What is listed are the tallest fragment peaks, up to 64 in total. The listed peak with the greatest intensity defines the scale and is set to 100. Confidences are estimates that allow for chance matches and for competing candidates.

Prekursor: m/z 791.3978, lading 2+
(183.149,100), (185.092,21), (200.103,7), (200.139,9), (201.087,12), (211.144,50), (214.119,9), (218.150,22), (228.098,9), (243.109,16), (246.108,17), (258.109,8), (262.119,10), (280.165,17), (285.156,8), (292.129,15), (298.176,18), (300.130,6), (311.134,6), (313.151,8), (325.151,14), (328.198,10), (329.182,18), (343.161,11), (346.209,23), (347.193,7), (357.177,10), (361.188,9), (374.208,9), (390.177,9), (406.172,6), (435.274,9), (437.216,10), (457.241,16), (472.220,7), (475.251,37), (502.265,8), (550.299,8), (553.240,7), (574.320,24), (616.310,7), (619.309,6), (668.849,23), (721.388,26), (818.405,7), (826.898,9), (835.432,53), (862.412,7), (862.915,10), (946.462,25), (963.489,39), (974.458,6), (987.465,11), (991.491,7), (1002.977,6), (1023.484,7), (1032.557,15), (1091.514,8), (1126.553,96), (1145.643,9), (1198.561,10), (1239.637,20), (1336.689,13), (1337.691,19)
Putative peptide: SASPIYQNFVEQAK (0.99)
Modified residues: none | Molecular formula: C71H108N18O23 | Monoisotopic mass: 1580.7835 Da | Neutral mass: 1580.781 Da | Order taken from the database: S1-S3, A13-K14
Peak assignments:
(183.149,100) [int(PI-CO)], (185.092,21) [int(SP)], (200.103,7) [int(QA)], (200.139,9) [y(2)-H2O], (201.087,12) [?], (211.144,50) [int(PI)], (214.119,9) [?], (218.150,22) [y(2)], (228.098,9) [b(3)-H2O], (243.109,16) [int(QN)], (246.108,17) [b(3)], (258.109,8) [int(EQ)], (262.119,10) [int(NF)], (280.165,17) [int(SPI-H2O)], (285.156,8) [?], (292.129,15) [int(YQ)], (298.176,18) [int(SPI)], (300.130,6) [?], (311.134,6) [?], (313.151,8) [?], (325.151,14) [b(4)-H2O], (328.198,10) [y(3)-H2O], (329.182,18) [y(3)-NH3], (343.161,11) [b(4)], (346.209,23) [y(3)], (347.193,7) [?], (357.177,10) [int(VEQ)], (361.188,9) [int(NFV)], (374.208,9) [int(PIY)], (390.177,9) [int(QNF)], (406.172,6) [int(YQN)], (435.274,9) [?], (437.216,10) [?], (457.241,16) [y(4)-H2O], (472.220,7) [?], (475.251,37) [y(4)], (502.265,8) [int(PIYQ)], (550.299,8) [?], (553.240,7) [int(YQNF)], (574.320,24) [y(5)], (616.310,7) [int(PIYQN)], (619.309,6) [b(6)], (668.849,23) [y(11)²⁺], (721.388,26) [y(6)], (818.405,7) [y(7)-NH3], (826.898,9) [?], (835.432,53) [y(7)], (862.412,7) [?], (862.915,10) [?], (946.462,25) [y(8)-NH3], (963.489,39) [y(8)], (974.458,6) [?], (987.465,11) [?], (991.491,7) [?], (1002.977,6) [?], (1023.484,7) [?], (1032.557,15) [?], (1091.514,8) [?], (1126.553,96) [y(9)], (1145.643,9) [?], (1198.561,10) [?], (1239.637,20) [y(10)], (1336.689,13) [y(11)], (1337.691,19) [y(11) 13C]

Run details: Organism of origin: Chlorobaculum tepidum TLS. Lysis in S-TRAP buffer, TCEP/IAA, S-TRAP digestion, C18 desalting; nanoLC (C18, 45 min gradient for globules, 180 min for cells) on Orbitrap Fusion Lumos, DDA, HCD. Experimental condition: material: whole cell lysate; time: 40 hours post incubation. Digestion: trypsin. MS2 fragmentation method: HCD.